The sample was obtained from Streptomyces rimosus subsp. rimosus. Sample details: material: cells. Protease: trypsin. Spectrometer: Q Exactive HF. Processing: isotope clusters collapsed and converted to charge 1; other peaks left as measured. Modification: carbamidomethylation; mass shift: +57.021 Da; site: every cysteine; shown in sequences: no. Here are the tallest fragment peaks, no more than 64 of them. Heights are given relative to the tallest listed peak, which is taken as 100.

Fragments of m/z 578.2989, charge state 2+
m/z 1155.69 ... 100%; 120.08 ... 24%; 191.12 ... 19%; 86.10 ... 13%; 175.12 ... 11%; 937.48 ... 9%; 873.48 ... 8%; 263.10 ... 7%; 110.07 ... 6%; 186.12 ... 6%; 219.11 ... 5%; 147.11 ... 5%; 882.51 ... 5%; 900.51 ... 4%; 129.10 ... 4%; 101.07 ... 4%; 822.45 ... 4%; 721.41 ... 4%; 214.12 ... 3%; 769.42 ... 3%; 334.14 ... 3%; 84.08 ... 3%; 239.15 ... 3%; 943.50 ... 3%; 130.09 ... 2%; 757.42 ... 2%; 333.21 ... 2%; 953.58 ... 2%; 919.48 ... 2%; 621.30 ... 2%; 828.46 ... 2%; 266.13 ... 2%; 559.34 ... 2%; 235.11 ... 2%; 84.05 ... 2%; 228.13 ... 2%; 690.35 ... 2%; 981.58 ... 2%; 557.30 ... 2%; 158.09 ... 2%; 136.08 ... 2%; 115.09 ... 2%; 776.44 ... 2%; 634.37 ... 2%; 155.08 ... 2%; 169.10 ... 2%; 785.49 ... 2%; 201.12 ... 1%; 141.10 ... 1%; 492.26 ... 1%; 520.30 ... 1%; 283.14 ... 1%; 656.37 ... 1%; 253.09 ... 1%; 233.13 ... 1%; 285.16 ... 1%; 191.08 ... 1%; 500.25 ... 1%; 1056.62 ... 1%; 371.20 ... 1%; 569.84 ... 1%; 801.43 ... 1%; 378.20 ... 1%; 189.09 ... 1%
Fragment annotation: 147.11 (y1), 333.21 (y3), 634.37 (y6), 721.41 (y7), 822.45 (y8), 937.48 (y9), 219.11 (b2), 334.14 (b3), 129.10 (y1-H2O), 130.09 (y1-NH3), 919.48 (y9-H2O), 191.12 (a2), 84.08 (immonium K-NH3), 86.10 (immonium L/I), 120.08 (immonium F)
Peptide matches:
1. AFDTSTSISVK: 99%
Molecular formula: C50H82N12O19 | Error: +1.1 ppm | Share of listed intensity explained: 32% | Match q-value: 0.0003 | Protein match: PASTA domain protein (SRIMR7_06685, A0ABY3YVX2) | Species: Streptomyces rimosus | Precursor neutral mass: 1154.583 Da | Order taken from the database: A1-F2, T6-I8, S9-V10